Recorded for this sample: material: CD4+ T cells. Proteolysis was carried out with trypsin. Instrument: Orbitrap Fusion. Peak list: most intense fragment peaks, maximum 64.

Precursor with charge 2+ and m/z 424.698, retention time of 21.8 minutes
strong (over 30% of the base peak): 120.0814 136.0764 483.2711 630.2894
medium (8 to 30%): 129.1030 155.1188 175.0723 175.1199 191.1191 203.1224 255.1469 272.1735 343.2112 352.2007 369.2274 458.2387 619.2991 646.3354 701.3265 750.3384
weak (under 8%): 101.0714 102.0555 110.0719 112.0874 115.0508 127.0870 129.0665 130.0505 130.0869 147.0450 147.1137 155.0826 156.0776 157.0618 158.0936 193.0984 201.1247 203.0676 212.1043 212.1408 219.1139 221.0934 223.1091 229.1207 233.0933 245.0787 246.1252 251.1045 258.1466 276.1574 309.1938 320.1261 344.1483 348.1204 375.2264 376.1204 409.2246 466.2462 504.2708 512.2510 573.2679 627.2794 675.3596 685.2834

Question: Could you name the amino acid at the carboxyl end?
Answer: Arginine, written R.

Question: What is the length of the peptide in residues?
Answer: 8 residues long.

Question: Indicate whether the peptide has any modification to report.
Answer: The answer is no.

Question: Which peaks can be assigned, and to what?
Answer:
- 175.1199: y1 +R
- 272.1735: y2 +P
- 369.2274: y3 +P
- 483.2711: y5 +GG
- 646.3354: y6 +Y
- 203.0676: b2 +DS
- 158.0936: y1-NH3
- 255.1469: y2-NH3
- 352.2007: y3-NH3
- 409.2246: y4-NH3
- 466.2462: y5-NH3
- 348.1204: b3-H2O
- 175.0723: a2
- 115.0508: internal-GG
- 127.0870: internal-GP-CO
- 155.0826: internal-GP
- 193.0984: internal-YG-CO
- 212.1043: internal-GGP
- 221.0934: internal-YG
- 223.1091: internal-SY-CO
- 233.0933: internal-SY-H2O
- 251.1045: internal-SY
- 112.0874: imm. R-NH3
- 136.0764: imm. Y

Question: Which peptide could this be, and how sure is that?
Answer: DSYGGPPR
Certainty: very high, 99%

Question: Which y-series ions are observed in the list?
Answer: y1, y2, y3, y5 and y6.

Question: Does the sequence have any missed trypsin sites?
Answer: Zero.

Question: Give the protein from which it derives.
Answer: RNA binding motif protein, X-linked-like-1 (Rbmxl1, Q91VM5), residues 185 to 192 (not unique: other genes encoding it, 1).